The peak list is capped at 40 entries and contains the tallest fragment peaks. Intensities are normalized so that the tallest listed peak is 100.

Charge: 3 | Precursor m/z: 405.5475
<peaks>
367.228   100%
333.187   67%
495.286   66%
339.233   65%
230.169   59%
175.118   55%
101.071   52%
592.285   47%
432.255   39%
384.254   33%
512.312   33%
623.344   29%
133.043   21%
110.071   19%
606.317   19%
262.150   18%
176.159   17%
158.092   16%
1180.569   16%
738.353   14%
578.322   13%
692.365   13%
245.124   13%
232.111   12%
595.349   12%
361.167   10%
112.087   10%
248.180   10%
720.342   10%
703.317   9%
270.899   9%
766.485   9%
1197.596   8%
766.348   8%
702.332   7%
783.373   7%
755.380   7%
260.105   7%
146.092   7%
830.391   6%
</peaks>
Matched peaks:
y1 +R	175.118
y2 +S	262.150
y3 +A	333.187
y4 +V	432.255
y5 +C(cam)	592.285
y6 +Q	720.342
b1 +(tmt)-H	367.228
b2 +Q	495.286
b3 +Q	623.344
b4 +C(cam)	783.373
y1-NH3	158.092
y2-NH3	245.124
y6-H2O	702.332
y6-NH3	703.317
y7-H2O	830.391
b3-NH3	606.317
b4-NH3	766.348
a1	339.233
a3	595.349
a4	755.380
int C(cam)V-CO	232.111
int C(cam)V	260.105
imm(Q)	101.071
imm(H)	110.071
imm(R-NH3)	112.087
imm(C(cam))	133.043
whole tag	230.169
What it could be:
#1 (tmt)-HQQC(cam)VASR - confident
Modified residues: a TMT 6/10/11-plex tag on the N-terminus and carbamidomethylation on C4; Elemental formula: C46[13C]4H84N17[15N]O15S; Monoisotopic mass: 1213.6189 Da; Precursor mass error: +1.5 ppm; Cleavages seen: 7 of 7; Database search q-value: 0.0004; Species: Nematostella vectensis; Observed mass: 1213.621 Da; Order taken from the database: none

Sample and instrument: The origin of the sample is Nematostella vectensis. The study defines the extracellular matrix proteome (matrisome) of the sea anemone Nematostella vectensis and how it changes across life stages. Decellularized mesoglea from planula larvae (3 dpf), primary polyps (10 dpf) and adults was analysed in biological triplicates by TMT9plex quantitative proteomics with high pH fractionation. Sample conditions: material: decellularized mesoglea (extracellular matrix). The digestion used trypsin. Mass spectrometer used: Q Exactive.